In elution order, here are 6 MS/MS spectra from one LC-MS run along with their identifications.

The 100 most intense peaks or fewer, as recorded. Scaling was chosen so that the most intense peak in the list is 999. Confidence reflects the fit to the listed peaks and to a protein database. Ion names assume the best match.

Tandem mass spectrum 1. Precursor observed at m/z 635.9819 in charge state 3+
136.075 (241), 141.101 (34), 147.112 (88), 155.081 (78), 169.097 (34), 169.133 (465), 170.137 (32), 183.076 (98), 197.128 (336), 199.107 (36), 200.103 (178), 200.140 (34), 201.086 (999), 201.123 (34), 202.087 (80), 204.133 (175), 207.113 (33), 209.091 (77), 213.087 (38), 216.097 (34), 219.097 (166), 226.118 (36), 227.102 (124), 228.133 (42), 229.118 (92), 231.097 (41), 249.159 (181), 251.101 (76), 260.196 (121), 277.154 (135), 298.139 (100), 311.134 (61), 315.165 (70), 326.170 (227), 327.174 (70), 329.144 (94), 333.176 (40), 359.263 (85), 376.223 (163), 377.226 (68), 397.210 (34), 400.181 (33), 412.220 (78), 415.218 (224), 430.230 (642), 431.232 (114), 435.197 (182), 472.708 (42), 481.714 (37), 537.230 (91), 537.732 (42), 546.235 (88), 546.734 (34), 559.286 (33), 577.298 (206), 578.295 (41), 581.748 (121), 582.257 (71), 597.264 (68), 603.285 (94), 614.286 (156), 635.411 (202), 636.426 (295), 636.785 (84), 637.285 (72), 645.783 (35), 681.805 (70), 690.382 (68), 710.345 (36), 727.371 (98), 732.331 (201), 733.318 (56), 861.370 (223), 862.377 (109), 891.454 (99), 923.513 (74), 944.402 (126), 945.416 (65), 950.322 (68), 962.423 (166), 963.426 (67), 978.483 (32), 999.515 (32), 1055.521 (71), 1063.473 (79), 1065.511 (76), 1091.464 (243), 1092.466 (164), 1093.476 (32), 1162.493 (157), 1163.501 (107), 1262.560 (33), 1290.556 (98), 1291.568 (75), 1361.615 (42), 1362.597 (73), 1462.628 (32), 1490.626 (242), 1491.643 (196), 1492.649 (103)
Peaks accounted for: 147.112 (y1); 204.133 (y2); 226.118 (b2-NH3); 315.165 (y3-H2O); 333.176 (y3); 412.220 (y4-H2O); 430.230 (y4); 431.232 (y4 isotope); 559.286 (y5-H2O); 577.298 (y5); 597.264 (b5-NH3); 614.286 (b5); 690.382 (y6); 710.345 (b6-NH3); 727.371 (b6); 891.454 (y8); 978.483 (y9); 1065.511 (y10)
Putative peptide: NKQENINSSSNLFPEGK (0.99)
Modified residues: none
Calculated monoisotopic mass: 1904.9228 Da
Share of listed intensity explained: 18%
Cleavages seen: 11 of 16
Source protein: Bud site selection protein 3 (BUD3, P25558)
Organism: Saccharomyces cerevisiae
Observed mass: 1904.924 Da

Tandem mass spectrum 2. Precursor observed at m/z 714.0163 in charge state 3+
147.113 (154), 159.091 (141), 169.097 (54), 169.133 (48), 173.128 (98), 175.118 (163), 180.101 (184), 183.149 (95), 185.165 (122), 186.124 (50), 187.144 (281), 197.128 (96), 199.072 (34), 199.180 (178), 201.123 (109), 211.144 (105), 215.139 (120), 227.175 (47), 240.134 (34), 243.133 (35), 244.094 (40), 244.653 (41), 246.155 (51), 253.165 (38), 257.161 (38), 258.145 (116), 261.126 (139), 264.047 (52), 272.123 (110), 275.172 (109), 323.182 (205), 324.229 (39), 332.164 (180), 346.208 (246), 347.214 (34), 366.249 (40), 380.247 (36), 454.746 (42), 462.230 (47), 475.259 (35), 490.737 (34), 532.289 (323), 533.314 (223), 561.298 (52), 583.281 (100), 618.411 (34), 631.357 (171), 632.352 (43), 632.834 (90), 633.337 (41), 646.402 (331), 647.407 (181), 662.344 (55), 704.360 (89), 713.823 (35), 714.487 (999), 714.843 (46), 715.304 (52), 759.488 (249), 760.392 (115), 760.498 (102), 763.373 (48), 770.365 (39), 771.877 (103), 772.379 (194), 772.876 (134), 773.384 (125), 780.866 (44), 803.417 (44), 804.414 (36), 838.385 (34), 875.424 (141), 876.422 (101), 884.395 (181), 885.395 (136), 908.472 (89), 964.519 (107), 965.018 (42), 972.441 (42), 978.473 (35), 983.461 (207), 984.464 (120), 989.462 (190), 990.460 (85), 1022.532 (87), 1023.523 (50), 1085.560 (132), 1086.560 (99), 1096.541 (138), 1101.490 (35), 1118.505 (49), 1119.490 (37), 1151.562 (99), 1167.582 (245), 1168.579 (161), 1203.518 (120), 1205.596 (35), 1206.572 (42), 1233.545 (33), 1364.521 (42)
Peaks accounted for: 147.113 (y1); 159.091 (immonium W); 169.097 (b2-NH3); 186.124 (b2); 257.161 (y2-H2O); 258.145 (y2-NH3); 275.172 (y2); 323.182 (b3); 324.229 (internal PII); 346.208 (y3); 347.214 (y3 isotope); 380.247 (b7²⁺); 454.746 (b8²⁺); 532.289 (y4); 533.314 (b5); 618.411 (a6); 631.357 (y5); 646.402 (b6); 647.407 (b6 isotope); 759.488 (b7); 760.392 (y6); 760.498 (b7 isotope); 875.424 (y7); 876.422 (y7 isotope); 908.472 (b8); 972.441 (y8-NH3); 989.462 (y8); 990.460 (y8 isotope); 1022.532 (b9); 1101.490 (y9-NH3); 1118.505 (y9); 1151.562 (b10); 1364.521 (y11-NH3)
Putative peptide: KGHPIIIC(+45.99)NENDEVWAQK (0.99)
Modified residues: methylthio (MMTS) blocking on C8
Calculated monoisotopic mass: 2139.0241 Da
Share of listed intensity explained: 36%
Cleavages seen: 15 of 17
Source protein: Glutamine--fructose-6-phosphate aminotransferase [isomerizing] (GFA1, P14742)
Organism: Saccharomyces cerevisiae
Observed mass: 2139.027 Da

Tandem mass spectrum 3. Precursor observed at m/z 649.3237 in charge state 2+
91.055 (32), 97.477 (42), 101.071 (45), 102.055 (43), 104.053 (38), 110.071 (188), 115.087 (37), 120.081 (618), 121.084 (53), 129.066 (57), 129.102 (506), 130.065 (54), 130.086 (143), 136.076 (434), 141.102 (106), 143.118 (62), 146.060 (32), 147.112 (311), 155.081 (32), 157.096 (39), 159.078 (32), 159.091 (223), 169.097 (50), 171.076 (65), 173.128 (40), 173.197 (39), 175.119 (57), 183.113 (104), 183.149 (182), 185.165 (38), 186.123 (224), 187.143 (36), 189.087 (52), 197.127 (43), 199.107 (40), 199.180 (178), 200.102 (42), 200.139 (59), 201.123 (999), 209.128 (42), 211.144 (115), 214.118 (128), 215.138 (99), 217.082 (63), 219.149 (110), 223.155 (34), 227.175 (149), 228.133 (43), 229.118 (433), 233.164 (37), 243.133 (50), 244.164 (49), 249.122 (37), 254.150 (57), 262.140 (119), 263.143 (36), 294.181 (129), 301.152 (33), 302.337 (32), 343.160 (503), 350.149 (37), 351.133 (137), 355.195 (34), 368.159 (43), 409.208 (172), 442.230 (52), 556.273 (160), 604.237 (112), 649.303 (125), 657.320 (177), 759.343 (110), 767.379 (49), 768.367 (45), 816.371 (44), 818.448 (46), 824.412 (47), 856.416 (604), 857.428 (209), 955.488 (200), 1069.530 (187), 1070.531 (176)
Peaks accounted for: 101.071 (immonium Q); 120.081 (immonium F); 121.084 (immonium F isotope); 129.102 (y1-H2O); 130.086 (y1-NH3); 147.112 (y1); 186.123 (internal NV-CO); 200.102 (internal AQ); 200.139 (internal LN-CO); 201.123 (a2); 214.118 (internal NV); 228.133 (internal LN); 229.118 (b2); 249.122 (internal TF); 262.140 (y2); 263.143 (y2 isotope); 301.152 (internal AQT); 343.160 (b3); 409.208 (y3); 442.230 (b4); 556.273 (y4); 657.320 (y5); 856.416 (y7); 955.488 (y8); 1069.530 (y9); 1070.531 (y9 isotope)
Putative peptide: DLNVAQTFFDK (0.99)
Modified residues: none
Calculated monoisotopic mass: 1296.6350 Da
Share of listed intensity explained: 58%
Cleavages seen: 8 of 10
Source protein: RNA-binding protein RMD9-like, mitochondrial (YBR238C, P38330)
Organism: Saccharomyces cerevisiae
Observed mass: 1296.633 Da

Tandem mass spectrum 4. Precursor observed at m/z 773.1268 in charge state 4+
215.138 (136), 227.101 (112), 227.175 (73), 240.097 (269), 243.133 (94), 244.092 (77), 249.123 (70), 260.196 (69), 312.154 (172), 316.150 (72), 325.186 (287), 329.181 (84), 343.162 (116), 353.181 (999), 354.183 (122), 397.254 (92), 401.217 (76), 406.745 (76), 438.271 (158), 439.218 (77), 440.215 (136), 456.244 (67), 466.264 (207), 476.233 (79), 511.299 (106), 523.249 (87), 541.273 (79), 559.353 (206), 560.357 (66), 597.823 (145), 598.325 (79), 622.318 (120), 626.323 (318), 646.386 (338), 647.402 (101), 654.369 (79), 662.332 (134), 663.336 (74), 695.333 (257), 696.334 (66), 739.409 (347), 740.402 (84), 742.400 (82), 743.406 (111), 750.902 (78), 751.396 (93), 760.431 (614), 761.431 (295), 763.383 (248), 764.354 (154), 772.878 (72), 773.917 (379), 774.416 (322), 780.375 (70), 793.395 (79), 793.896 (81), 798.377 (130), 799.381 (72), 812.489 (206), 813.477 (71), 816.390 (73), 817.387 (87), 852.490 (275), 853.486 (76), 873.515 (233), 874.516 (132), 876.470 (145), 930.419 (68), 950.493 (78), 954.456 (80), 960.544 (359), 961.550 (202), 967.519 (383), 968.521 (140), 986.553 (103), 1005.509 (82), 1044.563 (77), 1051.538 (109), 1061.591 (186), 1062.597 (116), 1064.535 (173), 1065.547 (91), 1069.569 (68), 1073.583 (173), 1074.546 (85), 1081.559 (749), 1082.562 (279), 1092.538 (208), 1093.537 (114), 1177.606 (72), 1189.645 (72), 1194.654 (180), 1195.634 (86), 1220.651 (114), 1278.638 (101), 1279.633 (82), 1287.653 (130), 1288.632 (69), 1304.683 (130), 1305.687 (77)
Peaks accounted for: 329.181 (y3-H2O); 476.233 (y4); 622.318 (b11²⁺); 662.332 (y6); 663.336 (y6 isotope); 695.333 (y12-H2O²⁺); 763.383 (y7); 793.395 (b14²⁺); 793.896 (b14²⁺ isotope); 876.470 (y8); 1005.509 (y9); 1074.546 (y10-H2O); 1092.538 (y10); 1093.537 (y10 isotope); 1278.638 (y11); 1279.633 (y11 isotope)
Putative peptide: HKFSSILDSIDVDQPEWSELTSVEEAK (0.90)
Modified residues: none
Calculated monoisotopic mass: 3088.4877 Da
Share of listed intensity explained: 13%
Cleavages seen: 9 of 26
Source protein: Carbamoyl phosphate synthase arginine-specific large chain (CPA2, P03965)
Organism: Saccharomyces cerevisiae
Observed mass: 3088.478 Da

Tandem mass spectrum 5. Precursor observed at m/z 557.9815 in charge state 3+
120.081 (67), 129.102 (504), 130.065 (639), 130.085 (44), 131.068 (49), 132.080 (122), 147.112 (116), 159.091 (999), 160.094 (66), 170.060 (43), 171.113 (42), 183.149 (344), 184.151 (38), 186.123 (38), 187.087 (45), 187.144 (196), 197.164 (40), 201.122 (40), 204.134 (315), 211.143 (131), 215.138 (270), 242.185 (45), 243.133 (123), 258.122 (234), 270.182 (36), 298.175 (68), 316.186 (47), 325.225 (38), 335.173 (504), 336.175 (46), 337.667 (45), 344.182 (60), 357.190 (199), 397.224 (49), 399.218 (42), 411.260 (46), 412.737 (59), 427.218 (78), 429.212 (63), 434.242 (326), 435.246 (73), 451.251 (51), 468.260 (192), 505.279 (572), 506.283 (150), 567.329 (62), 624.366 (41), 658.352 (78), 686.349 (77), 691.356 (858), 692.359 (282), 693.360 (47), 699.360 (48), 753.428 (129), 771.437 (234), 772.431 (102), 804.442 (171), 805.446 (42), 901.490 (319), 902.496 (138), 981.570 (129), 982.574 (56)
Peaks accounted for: 129.102 (y1-H2O); 130.085 (y1-NH3); 147.112 (y1); 159.091 (immonium W); 160.094 (immonium W isotope); 171.113 (internal AV); 183.149 (internal PL-CO); 184.151 (internal PL-CO isotope); 186.123 (y2-H2O); 204.134 (y2); 211.143 (internal PL); 215.138 (internal LE-CO); 242.185 (b2); 243.133 (internal LE); 258.122 (internal WA); 335.173 (y3); 336.175 (y3 isotope); 337.667 (y6-NH3²⁺); 357.190 (internal WAV); 397.224 (internal PLW); 429.212 (internal LEW); 434.242 (y4); 435.246 (y4 isotope); 451.251 (y8²⁺); 468.260 (internal PLWA); 505.279 (y5); 506.283 (y5 isotope); 567.329 (internal PLWAV); 691.356 (y6); 692.359 (y6 isotope); 693.360 (y6 2nd isotope); 753.428 (b6-H2O); 771.437 (b6); 804.442 (y7); 805.446 (y7 isotope); 901.490 (y8); 902.496 (y8 isotope); 981.570 (b8); 982.574 (b8 isotope)
Putative peptide: IKLEWTPLWAVMGK (0.99)
Modified residues: none
Calculated monoisotopic mass: 1670.9218 Da
Share of listed intensity explained: 80%
Cleavages seen: 9 of 13
Source protein: ADP-ribosylation factor guanine nucleotide-exchange factor SEC7 (SEC7, P11075)
Organism: Saccharomyces cerevisiae
Observed mass: 1670.923 Da

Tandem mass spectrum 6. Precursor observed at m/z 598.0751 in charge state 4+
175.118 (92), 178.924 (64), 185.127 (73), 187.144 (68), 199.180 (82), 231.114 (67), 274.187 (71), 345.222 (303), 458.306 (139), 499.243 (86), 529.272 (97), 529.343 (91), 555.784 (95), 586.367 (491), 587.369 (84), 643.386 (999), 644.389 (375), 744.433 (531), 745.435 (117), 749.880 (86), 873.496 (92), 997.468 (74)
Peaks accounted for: 175.118 (y1); 185.127 (internal AI); 274.187 (y2); 345.222 (y3); 458.306 (y4); 499.243 (b8²⁺); 529.272 (b4); 529.343 (y5); 555.784 (b9²⁺); 586.367 (y6); 587.369 (y6 isotope); 643.386 (y7); 644.389 (y7 isotope); 744.433 (y8); 745.435 (y8 isotope); 749.880 (b13²⁺); 873.496 (y9-H2O); 997.468 (b8)
Putative peptide: KREDPWNAIIAGFFTGGALAVR (0.99)
Modified residues: none
Calculated monoisotopic mass: 2388.2702 Da
Share of listed intensity explained: 93%
Cleavages seen: 12 of 21
Source protein: Mitochondrial import inner membrane translocase subunit TIM17 (TIM17, P39515)
Organism: Saccharomyces cerevisiae
Observed mass: 2388.271 Da

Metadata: The sample material stems from Saccharomyces cerevisiae. Sample details: material: whole cell lysate, affinity pulldown eluate; medium: YPD; time: mid-exponential phase. Peptides were produced with trypsin as the protease. What were the spectra measured on? Q Exactive.